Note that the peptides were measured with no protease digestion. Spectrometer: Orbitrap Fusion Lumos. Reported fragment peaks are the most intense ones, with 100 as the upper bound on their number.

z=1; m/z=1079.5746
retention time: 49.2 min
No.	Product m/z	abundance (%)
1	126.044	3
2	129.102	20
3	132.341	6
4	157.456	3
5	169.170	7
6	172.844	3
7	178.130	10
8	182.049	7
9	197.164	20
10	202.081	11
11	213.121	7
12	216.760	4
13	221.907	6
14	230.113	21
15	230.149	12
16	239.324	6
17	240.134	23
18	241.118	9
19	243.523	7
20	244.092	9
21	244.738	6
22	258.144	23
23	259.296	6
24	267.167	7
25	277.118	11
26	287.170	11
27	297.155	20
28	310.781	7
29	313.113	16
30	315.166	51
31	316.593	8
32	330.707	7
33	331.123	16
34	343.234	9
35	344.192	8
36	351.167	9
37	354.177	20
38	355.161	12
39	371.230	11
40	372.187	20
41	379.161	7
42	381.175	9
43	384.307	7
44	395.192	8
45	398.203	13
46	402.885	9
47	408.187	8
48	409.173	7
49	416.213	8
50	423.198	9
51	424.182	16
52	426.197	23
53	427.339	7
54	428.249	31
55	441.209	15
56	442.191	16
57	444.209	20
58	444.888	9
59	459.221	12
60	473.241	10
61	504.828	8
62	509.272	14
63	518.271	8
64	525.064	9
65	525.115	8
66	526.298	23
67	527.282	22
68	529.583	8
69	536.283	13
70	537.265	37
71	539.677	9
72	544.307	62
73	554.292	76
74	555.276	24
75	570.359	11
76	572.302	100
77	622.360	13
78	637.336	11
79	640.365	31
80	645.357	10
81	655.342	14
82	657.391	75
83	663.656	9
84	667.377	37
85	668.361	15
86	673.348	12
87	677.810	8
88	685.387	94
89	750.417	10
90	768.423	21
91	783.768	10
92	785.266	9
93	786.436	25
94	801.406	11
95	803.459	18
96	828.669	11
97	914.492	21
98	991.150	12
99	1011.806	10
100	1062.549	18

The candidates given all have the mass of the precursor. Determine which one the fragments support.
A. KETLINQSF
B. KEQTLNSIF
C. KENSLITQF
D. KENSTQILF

C

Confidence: almost certain
What each peak is: 230.15 (a2) | 258.14 (b2) | 297.16 (internal NSL-18) | 313.11 (internal ENS-18) | 315.17 (internal NSL) | 331.12 (internal ENS) | 344.19 (a3) | 372.19 (b3) | 395.19 (y3) | 428.25 (internal NSLI) | 441.21 (b4-18) | 442.19 (b4-17) | 444.21 (internal ENSL) | 459.22 (b4) | 544.31 (a5) | 554.29 (b5-18) | 555.28 (b5-17) | 572.30 (b5) | 657.39 (a6) | 667.38 (b6-18) | 668.36 (b6-17) | 685.39 (b6) | 768.42 (b7-18) | 786.44 (b7) | 914.49 (b8) | 1062.55 (precursor-17)